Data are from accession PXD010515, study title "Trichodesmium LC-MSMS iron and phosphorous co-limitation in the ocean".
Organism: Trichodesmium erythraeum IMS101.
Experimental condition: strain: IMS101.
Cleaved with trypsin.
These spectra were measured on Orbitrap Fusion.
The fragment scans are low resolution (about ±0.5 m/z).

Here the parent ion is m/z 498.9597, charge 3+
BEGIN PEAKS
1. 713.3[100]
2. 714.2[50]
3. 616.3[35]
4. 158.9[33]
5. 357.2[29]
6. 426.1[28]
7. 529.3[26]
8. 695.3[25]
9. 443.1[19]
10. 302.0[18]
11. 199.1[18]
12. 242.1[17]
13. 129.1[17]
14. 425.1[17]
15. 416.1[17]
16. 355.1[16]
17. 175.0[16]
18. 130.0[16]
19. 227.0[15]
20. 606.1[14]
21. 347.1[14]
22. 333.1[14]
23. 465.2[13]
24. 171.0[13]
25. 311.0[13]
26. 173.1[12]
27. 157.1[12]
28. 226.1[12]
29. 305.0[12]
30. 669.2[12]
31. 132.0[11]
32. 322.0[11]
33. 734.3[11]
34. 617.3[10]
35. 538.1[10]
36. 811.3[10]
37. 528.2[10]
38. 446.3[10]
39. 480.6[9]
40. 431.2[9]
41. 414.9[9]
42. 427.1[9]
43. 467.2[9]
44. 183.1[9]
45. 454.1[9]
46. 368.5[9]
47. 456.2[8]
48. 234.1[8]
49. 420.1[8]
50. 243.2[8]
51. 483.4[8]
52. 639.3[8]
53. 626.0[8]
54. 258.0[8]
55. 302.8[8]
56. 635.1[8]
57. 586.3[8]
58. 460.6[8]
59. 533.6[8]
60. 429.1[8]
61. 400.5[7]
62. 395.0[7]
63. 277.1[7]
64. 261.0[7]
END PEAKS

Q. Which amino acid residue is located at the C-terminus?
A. R (arginine).

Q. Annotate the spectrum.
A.
y1 +R 175.0
y3 +LQ 416.1
y4 +L 529.3
y5 +S 616.3
y6 +P 713.3
y6++ 357.2
b2 +LL 227.0
b3 +Q 355.1
b4 +A 426.1
b6 +QD 669.2
a2 199.1
b4 iso1 427.1
y5 iso1 617.3
y6 iso1 714.2

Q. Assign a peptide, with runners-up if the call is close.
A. LLQAQDIPSLLQR 0.99

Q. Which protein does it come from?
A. peptidylprolyl isomerase (Tery_1353, Q116A8), residues 11 to 23.